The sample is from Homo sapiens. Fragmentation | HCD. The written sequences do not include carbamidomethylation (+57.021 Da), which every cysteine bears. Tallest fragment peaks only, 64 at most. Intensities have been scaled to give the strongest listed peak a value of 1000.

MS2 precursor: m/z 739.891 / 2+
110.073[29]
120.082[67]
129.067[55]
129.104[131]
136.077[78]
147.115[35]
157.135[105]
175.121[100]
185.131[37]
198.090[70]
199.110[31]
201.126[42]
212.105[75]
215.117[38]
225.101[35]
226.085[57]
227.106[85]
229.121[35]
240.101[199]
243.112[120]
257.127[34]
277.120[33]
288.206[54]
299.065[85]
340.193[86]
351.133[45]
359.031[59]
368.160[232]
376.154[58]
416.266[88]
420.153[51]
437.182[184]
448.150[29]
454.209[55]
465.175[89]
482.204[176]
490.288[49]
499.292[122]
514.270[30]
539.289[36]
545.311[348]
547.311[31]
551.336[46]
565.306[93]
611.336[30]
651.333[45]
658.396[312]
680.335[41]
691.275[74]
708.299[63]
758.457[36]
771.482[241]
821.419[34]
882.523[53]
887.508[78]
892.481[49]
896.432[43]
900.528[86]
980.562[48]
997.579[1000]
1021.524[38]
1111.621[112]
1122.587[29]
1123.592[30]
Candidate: (pyro)-QQQNPELIEQLR (prob. 99%)
Share of listed intensity explained: 66%; Neutral mass: 1477.767 Da
Annotation: 175.121 (y1+); 199.110 (int PE-CO); 212.105 (a2+); 215.117 (int QN-CO); 227.106 (int PE); 240.101 (b2+); 243.112 (int QN); 257.127 (int QQ); 288.206 (y2+); 340.193 (int PEL); 351.133 (b3-NH3+); 368.160 (b3+); 416.266 (y3+); 454.209 (a4+); 465.175 (b4-NH3+); 482.204 (b4+); 490.288 (y8-H2O++); 499.292 (y8++); 545.311 (y4+); 547.311 (y9-H2O++); 611.336 (y10-H2O++); 658.396 (y5+); 691.275 (b6-NH3+); 708.299 (b6+); 771.482 (y6+); 900.528 (y7+); 997.579 (y8+); 1111.621 (y9+)